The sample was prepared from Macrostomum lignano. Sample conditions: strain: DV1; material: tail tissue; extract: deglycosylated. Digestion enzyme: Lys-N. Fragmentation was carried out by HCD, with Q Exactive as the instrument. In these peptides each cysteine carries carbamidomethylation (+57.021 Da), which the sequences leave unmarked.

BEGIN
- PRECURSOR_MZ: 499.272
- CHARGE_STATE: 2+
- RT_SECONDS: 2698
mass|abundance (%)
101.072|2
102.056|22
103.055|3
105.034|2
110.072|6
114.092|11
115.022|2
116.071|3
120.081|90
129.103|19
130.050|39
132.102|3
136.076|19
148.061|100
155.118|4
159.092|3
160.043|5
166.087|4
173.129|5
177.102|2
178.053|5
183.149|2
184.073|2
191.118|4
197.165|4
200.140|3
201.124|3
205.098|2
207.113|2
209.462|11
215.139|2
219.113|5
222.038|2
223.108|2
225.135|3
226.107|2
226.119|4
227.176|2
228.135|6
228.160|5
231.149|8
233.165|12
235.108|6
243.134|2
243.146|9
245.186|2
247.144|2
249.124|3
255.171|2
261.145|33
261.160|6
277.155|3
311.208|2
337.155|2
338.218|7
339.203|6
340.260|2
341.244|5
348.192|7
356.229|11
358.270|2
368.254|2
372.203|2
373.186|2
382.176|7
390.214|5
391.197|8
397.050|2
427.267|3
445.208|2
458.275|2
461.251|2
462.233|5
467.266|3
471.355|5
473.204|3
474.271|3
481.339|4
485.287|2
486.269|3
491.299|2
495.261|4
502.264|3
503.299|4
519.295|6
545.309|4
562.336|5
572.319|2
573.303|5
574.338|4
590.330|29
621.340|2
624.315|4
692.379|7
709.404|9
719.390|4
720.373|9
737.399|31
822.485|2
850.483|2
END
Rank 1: KNLYAFLE
Est. probability: 99%
Formula: C48H72N10O13 | Calculated mass: 996.5280 Da | Share of listed intensity explained: 71% | Cleavages seen: 6 of 7
Explained peaks: 102.056: E immonium; 120.081: F immonium; 130.050: y1-H2O; 136.076: Y immonium; 148.061: y1; 191.118: internal-AF-CO; 200.140: internal-NL-CO; 207.113: internal-YA-CO; 219.113: internal-AF; 225.135: b2-H2O; 226.119: b2-NH3; 228.135: internal-NL; 233.165: internal-FL-CO; 235.108: internal-YA; 243.134: y2-H2O; 243.146: b2; 261.145: y2; 261.160: internal-FL; 277.155: internal-LY; 338.218: b3-H2O; 339.203: b3-NH3; 348.192: internal-LYA; 356.229: b3; 382.176: internal-YAF; 391.197: internal-NLY; 462.233: internal-NLYA; 491.299: a4; 495.261: internal-LYAF; 502.264: b4-NH3; 519.295: b4; 562.336: a5; 572.319: b5-H2O; 573.303: b5-NH3; 590.330: b5; 709.404: a6; 719.390: b6-H2O; 720.373: b6-NH3; 737.399: b6; 822.485: a7; 850.483: b7